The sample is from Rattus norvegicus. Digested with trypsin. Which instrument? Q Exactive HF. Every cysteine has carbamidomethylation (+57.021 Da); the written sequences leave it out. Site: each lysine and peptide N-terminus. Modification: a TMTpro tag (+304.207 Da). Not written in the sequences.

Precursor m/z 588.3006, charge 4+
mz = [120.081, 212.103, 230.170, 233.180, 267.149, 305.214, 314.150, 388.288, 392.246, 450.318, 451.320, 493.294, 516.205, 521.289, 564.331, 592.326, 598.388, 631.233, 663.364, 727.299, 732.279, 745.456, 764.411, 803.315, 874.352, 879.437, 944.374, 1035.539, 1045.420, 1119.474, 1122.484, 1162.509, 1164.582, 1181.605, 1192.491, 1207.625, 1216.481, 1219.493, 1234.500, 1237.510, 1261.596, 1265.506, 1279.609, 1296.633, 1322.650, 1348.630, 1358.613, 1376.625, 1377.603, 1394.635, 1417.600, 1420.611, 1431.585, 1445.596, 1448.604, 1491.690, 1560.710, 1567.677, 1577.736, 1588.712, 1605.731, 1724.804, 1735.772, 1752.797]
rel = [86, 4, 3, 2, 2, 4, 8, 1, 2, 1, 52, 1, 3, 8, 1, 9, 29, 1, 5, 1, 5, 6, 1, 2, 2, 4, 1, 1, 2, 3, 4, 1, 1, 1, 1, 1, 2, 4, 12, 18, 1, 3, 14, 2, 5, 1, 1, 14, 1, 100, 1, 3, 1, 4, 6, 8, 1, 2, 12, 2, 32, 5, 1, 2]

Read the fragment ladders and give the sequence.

The neutral mass is 2349.173 Da for the 4+ precursor at m/z 588.3006.

From the C-terminus, the y series, with water plus one proton (19.018) as its origin:
y1 451.320: +432.302 = K(+304.21)
y2 598.388: +147.068 = F
y3 745.456: +147.068 = F
From the last y ion up to MH+: 1604.72 = a gap, left open

For the b series, read from the N-terminus and start from a proton (1.007):
b1 392.246: +391.239 = S with the terminal +304.21
b2 521.289: +129.043 = E
b3 592.326: +71.037 = A
b4 663.364: +71.038 = A
b5 764.411: +101.047 = T
b6 879.437: +115.026 = D
b7 1035.539: +156.102 = R
b8 1164.582: +129.043 = E
b9 1279.609: +115.027 = D
b10 1394.635: +115.026 = D
b11 1491.690: +97.055 = P
b12 1605.731: +114.041 = N
b13 1752.797: +147.066 = F
(MH+ - H2O) less the final b ion: 579.37 = a mass that would fit F + K(+304.21)

The peptide in the match is SEAATDREDDPNFFK, at 2349.173 Da by calculation.

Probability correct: 99%
Ion assignments: 451.32 -> y1, 598.39 -> y2, 745.46 -> y3, 392.25 -> b1, 521.29 -> b2, 592.33 -> b3, 663.36 -> b4, 764.41 -> b5, 879.44 -> b6, 1035.54 -> b7, 1164.58 -> b8, 1279.61 -> b9, 1394.64 -> b10, 1491.69 -> b11, 1605.73 -> b12, 1752.80 -> b13, 1261.60 -> b9-H2O, 1376.63 -> b10-H2O, 1377.60 -> b10-NH3, 1588.71 -> b12-NH3, 1735.77 -> b13-NH3, 493.29 -> a2, 564.33 -> a3, 1577.74 -> a12, 1724.80 -> a13, 212.10 -> int PN, 516.21 -> int DRED, 120.08 -> imm. F, 305.21 -> intact tag